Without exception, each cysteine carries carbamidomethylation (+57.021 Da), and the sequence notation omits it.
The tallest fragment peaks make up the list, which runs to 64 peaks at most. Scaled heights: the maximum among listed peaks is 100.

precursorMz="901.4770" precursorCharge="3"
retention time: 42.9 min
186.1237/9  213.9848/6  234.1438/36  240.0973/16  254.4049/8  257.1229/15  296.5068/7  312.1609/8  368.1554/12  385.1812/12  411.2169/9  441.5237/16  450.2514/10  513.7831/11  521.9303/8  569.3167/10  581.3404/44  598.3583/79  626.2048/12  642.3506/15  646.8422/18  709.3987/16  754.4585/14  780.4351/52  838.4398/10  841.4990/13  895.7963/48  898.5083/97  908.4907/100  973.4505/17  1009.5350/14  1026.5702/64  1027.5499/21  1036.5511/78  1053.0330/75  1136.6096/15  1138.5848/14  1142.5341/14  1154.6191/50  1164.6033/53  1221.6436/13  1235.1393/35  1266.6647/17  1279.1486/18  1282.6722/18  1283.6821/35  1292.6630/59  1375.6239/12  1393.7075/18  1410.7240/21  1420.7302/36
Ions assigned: y2 at 234.1438, y6 at 598.3583, y7 at 754.4585, y8 at 841.4990, y9 at 898.5083, y10 at 1026.5702, y10²⁺ at 513.7831, y11 at 1154.6191, y12 at 1282.6722, y13 at 1410.7240, b3 at 312.1609, b5 at 581.3404, b6 at 709.3987, b7 at 780.4351, b8 at 908.4907, b9 at 1036.5511, b10 at 1164.6033, b11 at 1292.6630, b11²⁺ at 646.8422, b12 at 1420.7302, b18²⁺ at 1053.0330, b22²⁺ at 1235.1393, y10-NH3 at 1009.5350, y11-H2O at 1136.6096, y13-NH3 at 1393.7075, parent-NH3³⁺ at 895.7963, int. QQ at 257.1229, int. QQQ at 385.1812
Match: [Gln->pyro-Glu]-QISLRQAQQQQQQQQGSRPPGLSK 99%
Formula: C112H188N40O38; Monoisotopic mass: 2701.4008 Da; Mass error: +3.1 ppm; Matched intensity: 78%; From protein: MAX gene-associated protein (MGA, Q8IWI9); Protein's organism: Homo sapiens; Observed mass: 2701.409 Da; Residues whose order the peaks leave open: Q1-S3, L4-R5, P19-L22, S23-K24

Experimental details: The analysed material came from Homo sapiens. Experimental condition: strain: U2OS; treatment: hydroxyurea; time: 24 h; extract: His10-SUMO-2 conjugate purification (denaturing). Digest: trypsin. Fragmentation: HCD.